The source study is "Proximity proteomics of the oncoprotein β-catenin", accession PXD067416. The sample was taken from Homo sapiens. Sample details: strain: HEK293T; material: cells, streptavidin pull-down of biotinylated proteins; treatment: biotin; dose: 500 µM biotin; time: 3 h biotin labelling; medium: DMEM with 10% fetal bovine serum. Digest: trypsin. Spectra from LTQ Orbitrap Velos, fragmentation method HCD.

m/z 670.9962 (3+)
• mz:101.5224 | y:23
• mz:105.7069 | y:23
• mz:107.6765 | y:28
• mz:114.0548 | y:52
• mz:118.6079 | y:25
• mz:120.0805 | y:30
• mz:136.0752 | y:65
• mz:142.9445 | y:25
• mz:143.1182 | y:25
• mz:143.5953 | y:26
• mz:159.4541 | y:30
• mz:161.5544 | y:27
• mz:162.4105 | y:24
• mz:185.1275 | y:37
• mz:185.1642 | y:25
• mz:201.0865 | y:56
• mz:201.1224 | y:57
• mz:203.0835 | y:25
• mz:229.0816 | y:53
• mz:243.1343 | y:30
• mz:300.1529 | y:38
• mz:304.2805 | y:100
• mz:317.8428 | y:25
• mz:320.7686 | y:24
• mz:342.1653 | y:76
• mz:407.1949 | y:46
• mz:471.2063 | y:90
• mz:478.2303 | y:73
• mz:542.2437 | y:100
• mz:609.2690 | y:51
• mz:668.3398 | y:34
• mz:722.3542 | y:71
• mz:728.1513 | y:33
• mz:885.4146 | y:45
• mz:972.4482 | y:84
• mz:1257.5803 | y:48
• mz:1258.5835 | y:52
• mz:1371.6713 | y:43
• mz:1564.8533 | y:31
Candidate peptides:
* [Acetyl]-ADLEAVLADVSYLMAMEK	0.99
Monoisotopic mass: 2009.9690 Da; Precursor error: -1.1 ppm; Intensity explained: 62%; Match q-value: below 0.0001
Matched peaks:
ion	m/z
b1	114.0548
immonium Y	136.0752
internal LA	185.1275
a2	201.0865
internal MA	203.0835
b2	229.0816
internal LE	243.1343
internal EAV	300.1529
b3	342.1653
y3	407.1949
b4	471.2063
y4	478.2303
b5	542.2437
y5	609.2690
y6	722.3542
y7	885.4146
y8	972.4482
y11	1257.5803
y11 iso1	1258.5835